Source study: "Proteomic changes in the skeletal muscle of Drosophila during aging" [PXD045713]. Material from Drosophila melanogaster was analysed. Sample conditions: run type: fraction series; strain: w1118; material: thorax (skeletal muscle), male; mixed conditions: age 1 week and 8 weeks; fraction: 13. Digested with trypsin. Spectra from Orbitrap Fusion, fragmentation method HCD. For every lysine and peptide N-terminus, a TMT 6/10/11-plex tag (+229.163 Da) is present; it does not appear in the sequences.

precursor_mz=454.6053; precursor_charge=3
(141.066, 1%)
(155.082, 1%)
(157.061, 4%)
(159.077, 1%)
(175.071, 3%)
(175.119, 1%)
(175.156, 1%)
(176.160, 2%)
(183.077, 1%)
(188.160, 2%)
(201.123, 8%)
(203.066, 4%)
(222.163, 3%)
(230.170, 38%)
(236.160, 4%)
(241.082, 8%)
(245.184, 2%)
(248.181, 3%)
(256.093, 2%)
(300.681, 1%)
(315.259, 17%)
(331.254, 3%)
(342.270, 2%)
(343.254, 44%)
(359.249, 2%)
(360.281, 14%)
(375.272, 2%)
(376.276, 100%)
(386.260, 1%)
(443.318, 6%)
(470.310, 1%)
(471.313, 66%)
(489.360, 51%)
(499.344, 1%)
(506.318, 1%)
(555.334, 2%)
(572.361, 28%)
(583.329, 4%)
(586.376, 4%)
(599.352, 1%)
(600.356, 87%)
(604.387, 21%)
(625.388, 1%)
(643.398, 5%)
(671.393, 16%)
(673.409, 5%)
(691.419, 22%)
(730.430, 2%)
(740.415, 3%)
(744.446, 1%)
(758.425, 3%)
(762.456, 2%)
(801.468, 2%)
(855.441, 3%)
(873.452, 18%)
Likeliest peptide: IQEASDLK - 0.99
Error: -2.0 ppm
Bonds covered: 7 of 7
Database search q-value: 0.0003
From protein: Eukaryotic translation initiation factor 3 subunit J (eIF3j, Q7K550)
Protein's organism: Drosophila melanogaster
Observed mass: 1360.794 Da
Peaks accounted for:
AS-H2O internal	141.066
AS internal	159.077
SD-CO internal	175.071
SD internal	203.066
whole tag	230.170
y2^2	245.184
a1	315.259
b1	343.254
y1-NH3	359.249
y1	376.276
a2	443.318
b2	471.313
y2	489.360
a3	572.361
b3-NH3	583.329
y3-H2O	586.376
b3	600.356
y3	604.387
a4	643.398
b4	671.393
y4-H2O	673.409
y4	691.419
a5	730.430
b5-H2O	740.415
y5-H2O	744.446
b5	758.425
y5	762.456
b6-H2O	855.441
b6	873.452